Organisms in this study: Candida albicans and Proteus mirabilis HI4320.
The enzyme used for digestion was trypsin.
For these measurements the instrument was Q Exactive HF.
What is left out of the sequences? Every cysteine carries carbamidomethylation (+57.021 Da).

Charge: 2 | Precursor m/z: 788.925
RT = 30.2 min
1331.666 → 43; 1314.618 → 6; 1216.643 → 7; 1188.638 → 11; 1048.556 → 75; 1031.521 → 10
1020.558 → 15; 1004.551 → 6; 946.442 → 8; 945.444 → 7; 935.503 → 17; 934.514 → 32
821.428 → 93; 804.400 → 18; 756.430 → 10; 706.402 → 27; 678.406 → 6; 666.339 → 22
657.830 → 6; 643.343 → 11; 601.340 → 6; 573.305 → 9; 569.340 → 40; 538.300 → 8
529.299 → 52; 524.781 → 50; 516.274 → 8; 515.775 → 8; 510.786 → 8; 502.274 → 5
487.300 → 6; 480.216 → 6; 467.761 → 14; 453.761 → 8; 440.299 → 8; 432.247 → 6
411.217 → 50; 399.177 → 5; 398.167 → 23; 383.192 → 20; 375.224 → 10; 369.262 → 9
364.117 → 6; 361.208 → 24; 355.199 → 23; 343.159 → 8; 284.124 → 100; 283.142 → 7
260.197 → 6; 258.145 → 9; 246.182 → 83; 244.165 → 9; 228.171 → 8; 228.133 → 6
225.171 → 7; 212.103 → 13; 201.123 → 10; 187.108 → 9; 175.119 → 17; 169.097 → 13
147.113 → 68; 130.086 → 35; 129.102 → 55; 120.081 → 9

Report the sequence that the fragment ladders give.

The precursor at m/z 788.925 with charge 2+ has a neutral mass of 1575.835 Da.

Starting from water plus a proton (19.018), the y series reads from the C-terminus:
y1 147.113: +128.095 = K
y2 246.182: +99.069 = V
y3 361.208: +115.026 = D
y4 432.247: +71.039 = A
y5 529.299: +97.052 = P
y6 643.343: +114.044 = N
y7 756.430: +113.087 = L/I
End of the y ladder to MH+: 820.41 = an unread stretch

Take a proton (1.007) as the start and read the b series from the N-terminus:
b? 369.262: +368.255 = an unread stretch
b? 440.299: +71.037 = A
b? 569.340: +129.041 = E
b? 706.402: +137.062 = H
b? 821.428: +115.026 = D
b? 934.514: +113.086 = L/I
b? 1048.556: +114.042 = N
b? 1216.643: +168.087 = possibly A + P
b? 1331.666: +115.023 = D
From the final b ion to the whole peptide (MH+ minus water): 227.17 = possibly K + V

So far the sequence reads (368.255 Da)AEHDLNPADVK, with masses in place of the unread parts. Mass does not tell L from I, so L stands for either.

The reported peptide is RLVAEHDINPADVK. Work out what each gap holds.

368.255 = RLV (calculated 368.254)
Total: 1575.837 Da calculated, 1575.835 Da from the precursor.

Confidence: confident, 99%
Peak annotations: [(129.102, "y1-H2O"), (130.086, "y1-NH3"), (147.113, "y1"), (169.097, "int PA"), (212.103, "int NP"), (228.133, "int IN"), (228.171, "y2-H2O"), (246.182, "y2"), (283.142, "int NPA"), (284.124, "int PAD"), (343.159, "int DIN"), (361.208, "y3"), (369.262, "b3"), (383.192, "int PADV"), (398.167, "int NPAD"), (411.217, "b7 2+"), (432.247, "y4"), (440.299, "b4"), (467.761, "b8 2+"), (515.775, "b9-H2O 2+"), (516.274, "b9-NH3 2+"), (524.781, "b9 2+"), (529.299, "y5"), (569.340, "b5"), (573.305, "b10 2+"), (643.343, "y6"), (657.830, "b12-NH3 2+"), (666.339, "b12 2+"), (678.406, "a6"), (706.402, "b6"), (756.430, "y7"), (804.400, "b7-NH3"), (821.428, "b7"), (934.514, "b8"), (1020.558, "a9"), (1031.521, "b9-NH3"), (1048.556, "b9"), (1216.643, "b11"), (1331.666, "b12")]